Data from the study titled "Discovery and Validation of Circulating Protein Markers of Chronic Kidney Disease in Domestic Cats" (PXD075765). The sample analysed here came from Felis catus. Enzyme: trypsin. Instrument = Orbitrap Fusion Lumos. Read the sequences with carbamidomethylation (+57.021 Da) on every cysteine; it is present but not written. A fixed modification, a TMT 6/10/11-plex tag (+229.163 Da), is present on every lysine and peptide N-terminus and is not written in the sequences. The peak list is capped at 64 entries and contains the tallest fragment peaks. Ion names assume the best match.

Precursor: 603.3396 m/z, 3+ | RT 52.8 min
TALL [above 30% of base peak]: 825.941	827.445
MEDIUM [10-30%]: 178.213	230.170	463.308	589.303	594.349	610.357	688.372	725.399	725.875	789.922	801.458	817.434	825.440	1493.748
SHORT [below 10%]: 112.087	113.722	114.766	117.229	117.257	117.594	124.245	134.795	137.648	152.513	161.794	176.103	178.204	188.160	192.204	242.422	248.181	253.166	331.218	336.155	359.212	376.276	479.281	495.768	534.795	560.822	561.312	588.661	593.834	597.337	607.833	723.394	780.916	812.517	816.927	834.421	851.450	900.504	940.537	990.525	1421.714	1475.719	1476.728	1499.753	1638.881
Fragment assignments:
112.087: immonium R-NH3
230.170: whole tag
331.218: a1
359.212: b1
376.276: y1
463.308: y2
479.281: b6++
495.768: y6-NH3++
534.795: b7-NH3++
560.822: y7++
561.312: a3
589.303: b3
594.349: y3
597.337: precursor-H2O+++
607.833: b8++
610.357: y8++
688.372: b4
723.394: y4
725.399: y10++
801.458: b5
834.421: y5-NH3
851.450: y5
940.537: b6-NH3
990.525: y6-NH3
Leading candidate: ETEVLRQEMSK
P(correct): 0.99
Modifications: only the fixed ones
Formula: C71[13C]8H136N18[15N]2O25S
Share of listed intensity explained: 40%
Bonds covered: 9 of 10
From protein: Apolipoprotein A-I (APOA1, A0ABI7YH13)
Location: 151-161
Species: Felis catus